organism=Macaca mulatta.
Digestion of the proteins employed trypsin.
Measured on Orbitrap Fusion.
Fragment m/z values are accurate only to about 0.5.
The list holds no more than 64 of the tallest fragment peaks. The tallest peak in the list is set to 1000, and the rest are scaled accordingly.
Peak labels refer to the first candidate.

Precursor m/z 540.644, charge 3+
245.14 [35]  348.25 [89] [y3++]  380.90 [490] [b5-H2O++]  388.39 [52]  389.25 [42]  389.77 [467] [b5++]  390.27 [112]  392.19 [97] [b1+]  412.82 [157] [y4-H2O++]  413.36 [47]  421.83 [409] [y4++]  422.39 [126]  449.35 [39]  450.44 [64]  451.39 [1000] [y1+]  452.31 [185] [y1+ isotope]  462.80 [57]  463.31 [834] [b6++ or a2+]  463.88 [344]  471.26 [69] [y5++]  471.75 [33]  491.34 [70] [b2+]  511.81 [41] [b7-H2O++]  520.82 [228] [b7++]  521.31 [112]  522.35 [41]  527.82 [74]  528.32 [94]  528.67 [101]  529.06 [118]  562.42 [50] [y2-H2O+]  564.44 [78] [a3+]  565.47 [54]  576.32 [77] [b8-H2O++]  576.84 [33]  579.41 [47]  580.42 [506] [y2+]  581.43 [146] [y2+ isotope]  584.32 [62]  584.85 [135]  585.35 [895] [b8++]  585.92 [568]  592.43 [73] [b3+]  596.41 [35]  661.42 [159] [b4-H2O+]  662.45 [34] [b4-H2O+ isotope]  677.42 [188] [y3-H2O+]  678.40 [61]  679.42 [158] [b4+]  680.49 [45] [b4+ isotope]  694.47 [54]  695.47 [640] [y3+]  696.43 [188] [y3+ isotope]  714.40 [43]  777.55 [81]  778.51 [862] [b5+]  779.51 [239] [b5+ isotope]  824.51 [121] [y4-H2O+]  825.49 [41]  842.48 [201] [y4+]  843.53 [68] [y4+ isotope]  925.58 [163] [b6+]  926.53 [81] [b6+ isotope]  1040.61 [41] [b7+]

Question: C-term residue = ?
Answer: K, that is, lysine.

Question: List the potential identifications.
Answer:
1) (+304.21)-SVTSVFDEK(+304.21) | very strong

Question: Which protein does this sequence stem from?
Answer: Epididymal sperm-binding protein 1 (ELSPBP1, D1YSI4), residues 101 to 109; it is shared, with other genes numbering 1.

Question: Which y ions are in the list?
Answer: y1, y2, y3, y4 and y5.